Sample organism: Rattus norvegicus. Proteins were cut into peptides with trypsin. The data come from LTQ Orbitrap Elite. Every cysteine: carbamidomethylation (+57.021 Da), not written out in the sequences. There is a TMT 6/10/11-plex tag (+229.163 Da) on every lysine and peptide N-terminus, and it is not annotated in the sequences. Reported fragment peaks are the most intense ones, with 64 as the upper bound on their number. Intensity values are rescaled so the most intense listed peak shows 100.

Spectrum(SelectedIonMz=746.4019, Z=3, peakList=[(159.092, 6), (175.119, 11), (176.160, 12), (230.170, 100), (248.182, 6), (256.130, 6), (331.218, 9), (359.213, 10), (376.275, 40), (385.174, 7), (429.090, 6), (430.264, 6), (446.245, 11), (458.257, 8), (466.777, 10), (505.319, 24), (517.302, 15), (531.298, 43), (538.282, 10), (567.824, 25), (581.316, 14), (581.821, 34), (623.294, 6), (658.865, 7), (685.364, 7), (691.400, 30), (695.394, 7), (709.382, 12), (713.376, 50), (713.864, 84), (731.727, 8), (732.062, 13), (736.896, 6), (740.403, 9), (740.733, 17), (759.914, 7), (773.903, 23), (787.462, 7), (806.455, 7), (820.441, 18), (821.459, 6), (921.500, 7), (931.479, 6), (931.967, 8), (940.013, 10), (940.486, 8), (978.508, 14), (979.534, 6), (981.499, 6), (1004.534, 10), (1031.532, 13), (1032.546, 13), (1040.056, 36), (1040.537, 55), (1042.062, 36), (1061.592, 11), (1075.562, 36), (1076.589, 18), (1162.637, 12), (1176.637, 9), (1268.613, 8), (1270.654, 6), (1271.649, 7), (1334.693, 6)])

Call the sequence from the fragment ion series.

The precursor is at m/z 746.4019, its charge is 3+, and its neutral mass is 2236.184 Da.

y-ion series, C-terminus onward, starting at 19.018 (water plus a proton):
y1 376.275: +357.257 = K(+229.16)
y2 505.319: +129.044 = E
y3 691.400: +186.081 = W
y4 820.441: +129.041 = E
y6 978.508: +158.067 = a gap consistent with A + S, or G + T
y7 1075.562: +97.054 = P
The last y ion falls 1161.63 short of MH+, which corresponds to unidentified residues

b-ion ladder, read starting at the N-terminus, from a single proton (1.007):
b1 359.213: +358.206 = E with the terminal +229.16
b2 446.245: +87.032 = S
b ion 1061.592: +615.347 = unidentified residues
b ion 1162.637: +101.045 = T

From these steps alone: ES[gap 615.347]TP[gap 158.067]EWEK.

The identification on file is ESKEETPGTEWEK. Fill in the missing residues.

615.347: K[TMT6plex]EE, 615.343 by calculation
158.067: GT, 158.069 by calculation
The whole peptide comes to 2236.183 Da, against 2236.184 measured.

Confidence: 99%
Interpreted peaks:
* 159.09 = W immonium
* 230.17 = cleaved tag
* 256.13 = int(TPG)
* 331.22 = a1
* 359.21 = b1
* 376.28 = y1
* 385.17 = int(ETPG)
* 446.25 = b2
* 466.78 = b4(2+)
* 505.32 = y2
* 531.30 = b5(2+)
* 538.28 = y7(2+)
* 581.82 = b6(2+)
* 658.87 = b8(2+)
* 691.40 = y3
* 709.38 = b9(2+)
* 740.40 = precursor-H2O(3+)
* 740.73 = precursor-NH3(3+)
* 773.90 = b10(2+)
* 820.44 = y4
* 978.51 = y6
* 1061.59 = b5
* 1075.56 = y7
* 1162.64 = b6